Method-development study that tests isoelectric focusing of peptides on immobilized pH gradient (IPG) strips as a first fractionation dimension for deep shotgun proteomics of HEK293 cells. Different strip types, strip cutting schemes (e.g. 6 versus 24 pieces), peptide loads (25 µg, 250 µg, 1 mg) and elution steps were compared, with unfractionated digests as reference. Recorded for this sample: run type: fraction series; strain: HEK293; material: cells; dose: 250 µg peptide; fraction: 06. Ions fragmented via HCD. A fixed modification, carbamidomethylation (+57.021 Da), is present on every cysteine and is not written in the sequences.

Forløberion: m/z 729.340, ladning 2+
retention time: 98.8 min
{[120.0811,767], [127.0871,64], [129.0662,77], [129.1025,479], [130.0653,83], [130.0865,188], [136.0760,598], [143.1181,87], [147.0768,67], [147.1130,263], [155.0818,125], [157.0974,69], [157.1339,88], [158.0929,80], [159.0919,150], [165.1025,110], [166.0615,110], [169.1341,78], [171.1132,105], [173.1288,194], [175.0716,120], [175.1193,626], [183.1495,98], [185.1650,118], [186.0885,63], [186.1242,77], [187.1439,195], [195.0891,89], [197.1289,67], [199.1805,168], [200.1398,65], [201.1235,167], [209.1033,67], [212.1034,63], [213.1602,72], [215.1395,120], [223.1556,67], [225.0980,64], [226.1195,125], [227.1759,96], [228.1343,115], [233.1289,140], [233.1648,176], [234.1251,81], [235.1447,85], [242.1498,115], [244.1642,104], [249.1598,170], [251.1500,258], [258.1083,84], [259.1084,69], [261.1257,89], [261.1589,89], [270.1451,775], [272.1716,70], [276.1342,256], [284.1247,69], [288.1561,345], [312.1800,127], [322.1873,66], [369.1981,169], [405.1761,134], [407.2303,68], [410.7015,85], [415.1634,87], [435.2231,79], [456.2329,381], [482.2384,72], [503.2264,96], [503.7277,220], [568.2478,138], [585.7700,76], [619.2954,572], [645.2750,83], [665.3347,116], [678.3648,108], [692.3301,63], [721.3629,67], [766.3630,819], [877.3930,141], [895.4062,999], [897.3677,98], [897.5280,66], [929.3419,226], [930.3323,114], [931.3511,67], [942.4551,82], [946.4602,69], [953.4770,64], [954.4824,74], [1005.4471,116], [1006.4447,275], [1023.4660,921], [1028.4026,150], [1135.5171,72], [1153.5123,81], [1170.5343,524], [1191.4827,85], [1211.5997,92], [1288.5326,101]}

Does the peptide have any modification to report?
No modification to report.

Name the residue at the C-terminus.
R = arginine.

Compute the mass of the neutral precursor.
Neutral mass = 2 × (m/z − 1.00728) = 1456.665 Da.

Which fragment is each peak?
y1+ (175.1193) | y2+ (312.1800) | y3+ (369.1981) | y4+ (456.2329) | y5+ (619.2954) | y6+ (766.3630) | y7+ (895.4062) | y8+ (1023.4660) | y9+ (1170.5343) | y9++ (585.7700) | b2+ (175.0716) | b3+ (288.1561) | b4+ (435.2231) | b6+ (692.3301) | y1-NH3+ (158.0929) | y7-H2O+ (877.3930) | y8-H2O+ (1005.4471) | y8-NH3+ (1006.4447) | y8-H2O++ (503.2264) | y8-NH3++ (503.7277) | y9-NH3+ (1153.5123) | b3-H2O+ (270.1451) | a2+ (147.0768) | a4+ (407.2303) | int. SL-CO (173.1288) | int. GH (195.0891) | int. SL (201.1235) | int. LF-CO (233.1648) | int. QE (258.1083) | int. LF (261.1589) | int. FQ (276.1342) | int. FQE (405.1761) | imm(F) (120.0811) | imm(Y) (136.0760)

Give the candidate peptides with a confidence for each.
SSLFQEFYSGHR
Posterior probability: 99%

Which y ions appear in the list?
y1, y2, y3, y4, y5, y6, y7, y8 and y9.

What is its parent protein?
Ubiquitin carboxyl-terminal hydrolase 22 (USP22, Q9UPT9), residues 225 to 236.

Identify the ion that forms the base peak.
Ion y7+ is the peak at m/z 895.4062: the last 7 residues (EFYSGHR), charge 1+.

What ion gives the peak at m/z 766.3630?
What appears at m/z 766.3630 is y6+, namely the last 6 residues (FYSGHR), charge 1+.